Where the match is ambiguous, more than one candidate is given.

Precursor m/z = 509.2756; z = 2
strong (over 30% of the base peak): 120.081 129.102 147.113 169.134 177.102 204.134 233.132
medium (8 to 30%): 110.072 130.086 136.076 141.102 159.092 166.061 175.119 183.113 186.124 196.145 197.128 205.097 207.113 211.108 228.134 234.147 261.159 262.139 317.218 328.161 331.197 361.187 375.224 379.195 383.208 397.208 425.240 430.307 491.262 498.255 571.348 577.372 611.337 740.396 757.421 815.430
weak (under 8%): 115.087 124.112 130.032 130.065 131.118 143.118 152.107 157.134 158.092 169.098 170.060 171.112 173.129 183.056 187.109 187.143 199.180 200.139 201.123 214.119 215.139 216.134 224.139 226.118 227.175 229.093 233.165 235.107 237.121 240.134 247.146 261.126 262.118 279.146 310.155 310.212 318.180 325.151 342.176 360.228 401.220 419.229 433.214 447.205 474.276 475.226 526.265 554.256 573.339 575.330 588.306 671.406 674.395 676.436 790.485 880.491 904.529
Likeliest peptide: M[Oxidation]IWPVLDK (0.98)
Error: +0.2 ppm
Precursor neutral mass: 1016.537 Da
Peptide ends: one end was not made by the enzyme
Residues whose order the peaks leave open: M1-I2, P4-V5
Peak annotations: 147.113 is y1, 262.139 is y2, 375.224 is y3, 571.348 is y5, 757.421 is y6, 261.126 is b2, 447.205 is b3, 129.102 is y1-H2O, 130.086 is y1-NH3, 740.396 is y6-NH3, 197.128 is b2-CH4SO, 383.208 is b3-CH4SO, 233.132 is a2, 159.092 is immonium W

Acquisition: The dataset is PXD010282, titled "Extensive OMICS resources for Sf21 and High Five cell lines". Species in the dataset: Spodoptera frugiperda and Trichoplusia ni. The sample: strain: Sf21; material: cells; extract: tryptic peptides, high pH reversed-phase prefractionated; method: MaxQuant Andromeda peak list, HCD FTMS. Digestion was done with trypsin. The software merged each recognised isotope cluster into one peak at charge 1.